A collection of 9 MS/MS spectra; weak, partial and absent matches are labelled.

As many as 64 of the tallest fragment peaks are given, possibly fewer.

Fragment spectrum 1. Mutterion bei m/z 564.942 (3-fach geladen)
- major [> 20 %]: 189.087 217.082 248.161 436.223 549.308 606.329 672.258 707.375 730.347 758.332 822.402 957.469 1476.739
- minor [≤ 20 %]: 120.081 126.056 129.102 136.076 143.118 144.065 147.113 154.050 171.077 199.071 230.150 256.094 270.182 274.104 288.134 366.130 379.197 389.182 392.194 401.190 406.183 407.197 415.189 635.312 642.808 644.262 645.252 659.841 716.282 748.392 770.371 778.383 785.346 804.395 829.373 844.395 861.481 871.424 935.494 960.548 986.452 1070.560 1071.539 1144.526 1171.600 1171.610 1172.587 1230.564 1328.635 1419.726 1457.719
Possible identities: not identified

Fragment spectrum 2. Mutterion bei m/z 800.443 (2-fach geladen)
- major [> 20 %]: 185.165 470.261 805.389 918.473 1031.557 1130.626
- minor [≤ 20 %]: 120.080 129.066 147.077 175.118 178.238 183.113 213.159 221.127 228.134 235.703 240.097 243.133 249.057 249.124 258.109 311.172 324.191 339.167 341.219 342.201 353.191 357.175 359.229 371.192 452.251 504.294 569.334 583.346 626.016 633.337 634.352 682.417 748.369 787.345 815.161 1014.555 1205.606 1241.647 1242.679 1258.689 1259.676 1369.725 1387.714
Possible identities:
  VIEQVLIGDECLIR (0.99)
Calculated mass: 1598.8702 Da
Labelled peaks: 1031.557 -> y9, 805.389 -> y7, 918.473 -> y8, 1130.626 -> y10, 185.165 -> a2, 470.261 -> b4, 213.159 -> b2, 1387.714 -> y12, 633.337 -> y5, 569.334 -> b5, 258.109 -> internal EQ, 1258.689 -> y11, 357.175 -> internal EQV, 371.192 -> internal IEQ, 240.097 -> internal EQ-H2O, 175.118 -> y1, 748.369 -> y6, 339.167 -> internal EQV-H2O, 342.201 -> b3, 682.417 -> b6, 504.294 -> y4, 243.133 -> internal IE, 228.134 -> internal QV, 452.251 -> b4-H2O, 1369.725 -> y12-H2O, 324.191 -> b3-H2O, 341.219 -> internal QVL, 1241.647 -> y11-NH3

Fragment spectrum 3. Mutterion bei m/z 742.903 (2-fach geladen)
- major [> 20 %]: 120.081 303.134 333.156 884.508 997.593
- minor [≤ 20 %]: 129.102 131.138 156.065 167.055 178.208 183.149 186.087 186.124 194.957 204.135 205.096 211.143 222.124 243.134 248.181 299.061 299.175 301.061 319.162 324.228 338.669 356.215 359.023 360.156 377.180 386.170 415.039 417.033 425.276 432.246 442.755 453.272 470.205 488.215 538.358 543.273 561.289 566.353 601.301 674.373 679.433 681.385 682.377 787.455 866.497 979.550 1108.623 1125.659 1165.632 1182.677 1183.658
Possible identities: not identified

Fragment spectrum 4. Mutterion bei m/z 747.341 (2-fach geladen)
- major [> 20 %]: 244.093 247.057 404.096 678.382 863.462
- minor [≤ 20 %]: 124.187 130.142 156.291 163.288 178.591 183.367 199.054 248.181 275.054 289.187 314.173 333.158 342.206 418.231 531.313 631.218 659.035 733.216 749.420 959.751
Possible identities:
  C(pyrocam)MENINAFLEAAK (0.75)
Labelled peaks: 863.462 -> y8, 244.093 -> internal EN, 404.096 -> b3, 678.382 -> y6, 247.057 -> a2, 749.420 -> y7, 289.187 -> y3, 275.054 -> b2, 531.313 -> y5, 418.231 -> y4, 631.218 -> b5, 333.158 -> internal NAF, 314.173 -> internal LEA

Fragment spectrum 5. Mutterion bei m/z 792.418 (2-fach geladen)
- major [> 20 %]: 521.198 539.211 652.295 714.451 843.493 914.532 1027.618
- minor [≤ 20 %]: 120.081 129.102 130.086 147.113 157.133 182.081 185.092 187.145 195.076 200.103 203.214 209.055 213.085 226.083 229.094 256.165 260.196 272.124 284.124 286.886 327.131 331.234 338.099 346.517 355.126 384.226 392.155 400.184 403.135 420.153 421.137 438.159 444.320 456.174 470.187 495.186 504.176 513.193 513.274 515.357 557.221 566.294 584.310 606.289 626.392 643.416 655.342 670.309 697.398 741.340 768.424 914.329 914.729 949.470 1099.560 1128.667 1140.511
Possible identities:
  (pyro)-ENETTLAEAQALAIK (0.75)
Labelled peaks: 914.532 -> y9, 539.211 -> b5-H2O, 843.493 -> y8, 1027.618 -> y10, 652.295 -> b6-H2O, 714.451 -> y7, 1128.667 -> y11, 331.234 -> y3, 355.126 -> b3, 438.159 -> b4-H2O, 456.174 -> b4, 338.099 -> b3-NH3, 147.113 -> y1, 444.320 -> y4, 515.357 -> y5, 226.083 -> b2, 643.416 -> y6, 260.196 -> y2, 557.221 -> b5, 129.102 -> y1-H2O, 327.131 -> a3, 741.340 -> b7, 130.086 -> y1-NH3, 384.226 -> internal AQAL, 1140.511 -> b11, 209.055 -> b2-NH3, 670.309 -> b6, 400.184 -> internal AEAQ, 626.392 -> y6-NH3, 200.103 -> internal AQ, 272.124 -> internal AEA, 256.165 -> internal ALA

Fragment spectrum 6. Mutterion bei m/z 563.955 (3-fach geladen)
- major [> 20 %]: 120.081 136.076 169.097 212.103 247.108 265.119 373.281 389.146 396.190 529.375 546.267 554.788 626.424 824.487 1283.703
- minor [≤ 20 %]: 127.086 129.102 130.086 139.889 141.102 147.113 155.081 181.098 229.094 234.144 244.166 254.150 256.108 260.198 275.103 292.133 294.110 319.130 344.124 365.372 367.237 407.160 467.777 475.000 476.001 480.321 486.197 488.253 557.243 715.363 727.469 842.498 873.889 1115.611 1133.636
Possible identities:
  (pyro)-EYNPAYQDTPGVLLK (0.40)
Labelled peaks: 626.424 -> y6, 136.076 -> immonium Y, 247.108 -> a2, 389.146 -> b3, 169.097 -> internal PA, 1283.703 -> y12-H2O, 212.103 -> internal NP, 824.487 -> y8-H2O, 529.375 -> y5, 373.281 -> y3, 275.103 -> b2, 147.113 -> y1, 1115.611 -> y10-H2O, 129.102 -> y1-H2O, 842.498 -> y8, 557.243 -> b5, 480.321 -> internal PGVLL, 486.197 -> b4, 367.237 -> internal PGVL, 141.102 -> internal PA-CO, 254.150 -> internal PGV, 155.081 -> internal PG, 260.198 -> y2, 727.469 -> y7, 130.086 -> y1-NH3, 127.086 -> internal PG-CO

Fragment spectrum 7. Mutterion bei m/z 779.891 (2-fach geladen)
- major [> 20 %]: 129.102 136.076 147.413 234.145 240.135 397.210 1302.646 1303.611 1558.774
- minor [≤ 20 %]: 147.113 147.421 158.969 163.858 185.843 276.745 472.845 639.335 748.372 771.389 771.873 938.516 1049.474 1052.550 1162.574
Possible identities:
  KQSYNN(deam)AIELYSK (0.50)
  KQSYN(deam)NAIELYSK (0.40)
  KQ(deam)SYNNAIELYSK (0.05)
These differ only in where the modification sits.
Labelled peaks for the leading candidate: 1558.774 -> precursor, 129.102 -> y1-H2O, 240.135 -> b2-NH3, 136.076 -> immonium Y, 234.145 -> y2, 397.210 -> y3, 639.335 -> y5, 1162.574 -> b10, 147.113 -> y1

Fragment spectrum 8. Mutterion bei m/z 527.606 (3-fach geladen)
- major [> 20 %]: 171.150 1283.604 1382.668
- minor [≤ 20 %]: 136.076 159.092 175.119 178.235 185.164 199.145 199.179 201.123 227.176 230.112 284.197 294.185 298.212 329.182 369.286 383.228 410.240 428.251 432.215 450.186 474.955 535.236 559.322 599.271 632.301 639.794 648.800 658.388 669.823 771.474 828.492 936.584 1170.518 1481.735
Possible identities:
  VVVLTGATWAEQER and a sodium ion in place of a proton (+21.982 Da), position not fixed by the fragments (0.90)
Labelled peaks: 1382.668 -> y12, 1283.604 -> y11, 171.150 -> a2, 1481.735 -> y13, 199.145 -> b2, 1170.518 -> y10, 175.119 -> y1, 159.092 -> immonium W, 298.212 -> b3, 230.112 -> internal TGA, 535.236 -> y9²⁺, 432.215 -> y3

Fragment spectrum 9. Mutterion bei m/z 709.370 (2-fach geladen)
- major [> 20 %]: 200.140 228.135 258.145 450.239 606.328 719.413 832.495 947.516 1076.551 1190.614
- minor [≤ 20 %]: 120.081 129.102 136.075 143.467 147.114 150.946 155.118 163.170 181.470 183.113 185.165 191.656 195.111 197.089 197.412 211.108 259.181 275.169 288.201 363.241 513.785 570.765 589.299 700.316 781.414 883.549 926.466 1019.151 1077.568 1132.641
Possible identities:
  NLNEDLLW(diox)LQK (0.90)
Calculated mass: 1416.7249 Da
Labelled peaks: 200.140 -> a2, 1190.614 -> y9, 947.516 -> y7, 228.135 -> b2, 719.413 -> y5, 606.328 -> y4, 832.495 -> y6, 1076.551 -> y8, 258.145 -> y2-NH3, 147.114 -> y1, 129.102 -> y1-H2O, 275.169 -> y2, 589.299 -> y4-NH3, 211.108 -> b2-NH3

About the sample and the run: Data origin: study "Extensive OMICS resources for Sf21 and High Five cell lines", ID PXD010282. Species listed for the study: Spodoptera frugiperda and Trichoplusia ni. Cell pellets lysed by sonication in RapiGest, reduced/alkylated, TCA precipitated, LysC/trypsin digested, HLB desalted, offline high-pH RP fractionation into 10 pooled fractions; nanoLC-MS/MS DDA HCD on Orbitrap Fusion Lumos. Proteolytic enzyme: trypsin. The peak lists were processed by MaxQuant, which moves fragments of known charge to their 1+ m/z.